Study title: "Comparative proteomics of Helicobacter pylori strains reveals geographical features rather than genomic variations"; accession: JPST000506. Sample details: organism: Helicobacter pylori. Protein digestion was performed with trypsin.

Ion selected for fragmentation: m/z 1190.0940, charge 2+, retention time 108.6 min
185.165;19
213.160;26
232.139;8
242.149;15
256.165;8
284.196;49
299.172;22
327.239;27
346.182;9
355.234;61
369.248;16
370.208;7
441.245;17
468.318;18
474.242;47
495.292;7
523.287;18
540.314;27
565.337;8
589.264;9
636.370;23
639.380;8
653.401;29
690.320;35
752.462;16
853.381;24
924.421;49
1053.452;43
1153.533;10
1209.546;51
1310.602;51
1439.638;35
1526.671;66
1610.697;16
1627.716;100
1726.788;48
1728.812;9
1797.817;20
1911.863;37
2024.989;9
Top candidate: LVAAINAVTSETGVEAYTDQNGR
Assignment confidence: firm
Mods: none; Elemental formula: C100H163N29O38; Precursor error: +0.9 ppm; Bond coverage: 19 of 22; Neutral mass: 2378.173 Da; Residues the ladder does not order: L1-V2, G13-V14, G22-R23
Peak labels:
185.165,a2
213.160,b2
232.139,y2
242.149,VAA internal
256.165,AAI internal
284.196,b3
299.172,AIN internal
327.239,a4
346.182,y3
355.234,b4
370.208,AAIN internal
468.318,b5
474.242,y4
565.337,b6-NH3
589.264,y5
636.370,b7-NH3
653.401,b7
690.320,y6
752.462,b8
853.381,y7
924.421,y8
1053.452,y9
1209.546,y11
1310.602,y12
1439.638,y13
1526.671,y14
1610.697,y15-NH3
1627.716,y15
1726.788,y16
1797.817,y17
1911.863,y18